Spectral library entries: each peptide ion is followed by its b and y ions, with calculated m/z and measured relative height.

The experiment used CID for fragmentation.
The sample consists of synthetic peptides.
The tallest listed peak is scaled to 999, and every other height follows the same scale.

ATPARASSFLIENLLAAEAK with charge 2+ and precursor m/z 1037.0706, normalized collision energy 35
<pre>
347.193[36] y3,
418.230[250] y4,
489.267[428] y5,
497.283[178] b5,
536.306[71] y10²⁺,
558.314[71] b11²⁺,
568.320[107] b6,
592.848[71] y11²⁺,
602.351[214] y6,
622.835[107] b12²⁺,
655.352[178] b7,
666.382[71] y12²⁺,
679.857[250] b13²⁺,
709.898[107] y13²⁺,
715.435[214] y7,
736.399[678] b14²⁺,
742.384[321] b8,
753.414[71] y14²⁺,
788.933[71] y15²⁺,
792.941[214] b15²⁺,
828.459[71] b16²⁺,
829.478[535] y8,
863.978[178] b17²⁺,
866.983[71] y16²⁺,
889.453[500] b9,
902.502[999] y17²⁺,
928.499[214] b18²⁺,
951.028[464] y18²⁺,
958.520[500] y9,
964.018[285] b19²⁺,
1001.552[178] y19²⁺,
1002.537[678] b10,
1071.604[357] y10,
1115.621[856] b11,
1184.688[214] y11,
1244.663[749] b12,
1331.757[143] y12,
1358.706[357] b13,
1418.789[71] y13,
1471.790[321] b14,
1505.821[178] y14,
1576.858[143] y15,
1584.874[785] b15,
1655.911[571] b16,
1726.949[464] b17,
1855.991[464] b18,
1927.028[71] b19
</pre>

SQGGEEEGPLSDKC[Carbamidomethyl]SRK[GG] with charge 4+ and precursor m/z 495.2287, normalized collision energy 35
<pre>
216.098[120] b2,
273.119[20] b3,
332.663[20] y4²⁺,
396.711[30] y5²⁺,
402.208[460] y9³⁺,
421.215[300] y10³⁺,
454.224[40] y6²⁺,
459.183[60] b5,
464.230[20] y11³⁺,
504.289[10] y3,
550.258[20] y13³⁺,
554.282[60] y8²⁺,
569.265[50] y14³⁺,
588.226[999] b6,
602.809[509] y9²⁺,
631.320[340] y10²⁺,
664.320[30] y4,
695.841[110] y11²⁺,
717.269[40] b7,
760.362[80] y12²⁺,
774.290[30] b8,
824.883[30] y13²⁺
</pre>

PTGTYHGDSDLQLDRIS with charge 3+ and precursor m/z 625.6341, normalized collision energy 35
<pre>
199.108[48] b2,
219.134[24] y2,
302.177[24] y5²⁺,
329.153[131] b6²⁺,
357.177[202] b4,
366.206[59] y6²⁺,
375.235[143] y3,
415.177[83] b8²⁺,
422.748[36] y7²⁺,
458.693[48] b9²⁺,
480.261[24] y8²⁺,
490.262[476] y4,
516.207[535] b10²⁺,
520.240[71] b5,
523.777[71] y9²⁺,
572.749[250] b11²⁺,
581.291[464] y10²⁺,
603.346[999] y5,
609.802[71] y11²⁺,
636.778[392] b12²⁺,
657.299[95] b6,
678.331[107] y12²⁺,
693.320[202] b13²⁺,
714.321[131] b7,
731.405[583] y6,
750.834[178] b14²⁺,
759.863[59] y13²⁺,
810.387[48] y14²⁺,
829.348[939] b8,
838.897[904] y15²⁺,
844.489[202] y7,
885.426[511] b16²⁺,
889.421[523] y16²⁺,
916.380[36] b9,
959.516[36] y8,
1031.406[143] b10,
1046.548[83] y9,
1144.491[166] b11,
1161.575[12] y10,
1218.596[59] y11,
1272.549[24] b12
</pre>

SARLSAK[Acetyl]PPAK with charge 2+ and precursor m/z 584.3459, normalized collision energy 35
<pre>
315.203[100] y3,
378.722[90] b7²⁺,
412.255[509] y4,
427.248[220] b8²⁺,
475.775[100] b9²⁺,
505.311[20] y9²⁺,
511.293[70] b10²⁺,
515.294[20] b5,
653.398[20] y6,
740.430[70] y7,
756.436[999] b7,
853.514[110] y8,
1021.579[150] b10
</pre>

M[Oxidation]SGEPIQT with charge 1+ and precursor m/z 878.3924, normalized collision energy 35
<pre>
248.124[10] y2,
361.208[10] y3,
421.139[90] b4,
458.261[999] y4,
518.192[10] b5,
587.304[20] y5,
631.276[579] b6,
644.325[70] y6,
731.357[60] y7,
759.334[959] b7
</pre>